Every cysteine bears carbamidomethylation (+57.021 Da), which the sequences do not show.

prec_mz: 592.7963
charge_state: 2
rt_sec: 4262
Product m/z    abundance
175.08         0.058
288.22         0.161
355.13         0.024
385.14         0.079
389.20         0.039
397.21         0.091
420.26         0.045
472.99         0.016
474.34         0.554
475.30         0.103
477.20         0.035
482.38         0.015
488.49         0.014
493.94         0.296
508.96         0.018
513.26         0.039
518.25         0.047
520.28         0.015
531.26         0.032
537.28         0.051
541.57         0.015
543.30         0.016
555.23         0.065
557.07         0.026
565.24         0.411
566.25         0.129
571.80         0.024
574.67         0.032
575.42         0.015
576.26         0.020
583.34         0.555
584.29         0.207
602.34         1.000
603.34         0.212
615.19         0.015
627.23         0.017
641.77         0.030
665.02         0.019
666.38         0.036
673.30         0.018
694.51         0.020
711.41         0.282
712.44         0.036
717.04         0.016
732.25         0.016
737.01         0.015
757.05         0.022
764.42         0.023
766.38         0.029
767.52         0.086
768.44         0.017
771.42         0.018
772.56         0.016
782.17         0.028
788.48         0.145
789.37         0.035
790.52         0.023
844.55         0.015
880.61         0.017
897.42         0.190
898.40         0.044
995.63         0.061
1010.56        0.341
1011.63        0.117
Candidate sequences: {"[-17.0265]-QSPTWQWLR": "very strong, 99%"}
Molecular formula: C56H77N15O14
Theoretical neutral mass: 1183.5774 Da
Error: +0.5 ppm
Precursor neutral mass: 1183.578 Da
Order not shown by the fragments: P3-T4
Peak assignments:
175.08,y1
288.22,y2
397.21,b4
474.34,y3
475.30,y3 iso1
493.94,y7 2+
537.28,y8 2+
565.24,b5-H2O
583.34,b5
584.29,b5 iso1
602.34,y4
603.34,y4 iso1
711.41,b6
712.44,b6 iso1
788.48,y5
789.37,y5 iso1
897.42,b7
898.40,b7 iso1
1010.56,b8
1011.63,b8 iso1

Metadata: Taxon: Cutibacterium granulosum DSM 20700. The protease used was trypsin. Instrument: Orbitrap Fusion Lumos (fragmentation by CID). Expect fragment mass errors of up to 0.5 m/z.